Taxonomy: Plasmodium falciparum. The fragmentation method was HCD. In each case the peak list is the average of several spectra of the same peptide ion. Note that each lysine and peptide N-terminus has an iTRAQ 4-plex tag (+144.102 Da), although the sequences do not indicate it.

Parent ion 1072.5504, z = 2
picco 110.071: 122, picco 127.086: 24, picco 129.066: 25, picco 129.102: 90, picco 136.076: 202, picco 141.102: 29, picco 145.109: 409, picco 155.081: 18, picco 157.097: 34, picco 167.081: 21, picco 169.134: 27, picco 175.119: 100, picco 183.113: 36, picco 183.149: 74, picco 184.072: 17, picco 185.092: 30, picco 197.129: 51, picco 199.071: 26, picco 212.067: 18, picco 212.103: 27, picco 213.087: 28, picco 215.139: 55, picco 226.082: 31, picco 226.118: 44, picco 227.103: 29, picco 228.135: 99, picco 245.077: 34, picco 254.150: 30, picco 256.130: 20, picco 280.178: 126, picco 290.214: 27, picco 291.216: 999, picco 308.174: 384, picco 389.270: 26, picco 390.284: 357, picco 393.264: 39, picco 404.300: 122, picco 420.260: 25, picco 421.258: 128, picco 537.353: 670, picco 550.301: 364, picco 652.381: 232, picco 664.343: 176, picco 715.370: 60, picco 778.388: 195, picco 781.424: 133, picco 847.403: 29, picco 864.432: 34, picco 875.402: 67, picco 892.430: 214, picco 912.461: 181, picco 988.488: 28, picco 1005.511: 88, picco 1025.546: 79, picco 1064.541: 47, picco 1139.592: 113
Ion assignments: 291.216 y1 | 390.284 y2 | 537.353 y3 | 652.381 y4 | 781.424 y5 | 912.461 y6 | 1025.546 y7 | 1139.592 y8 | 308.174 b1 | 421.258 b2 | 550.301 b3 | 664.343 b4 | 778.388 b5 | 892.430 b6 | 1005.511 b7 | 875.402 b6-NH3 | 988.488 b7-NH3 | 280.178 a1 | 393.264 a2 | 864.432 a6 | 228.135 internal NI | 245.077 internal ED | 136.076 imm Y | 145.109 intact tag
First choice: YIENNNINLMEDFVK
Match confidence: 0.99
Competing matches: none
PTMs: only the fixed ones
Molecular formula: C90[13C]6H150N22[15N]2O29S
Bond coverage: 14 of 14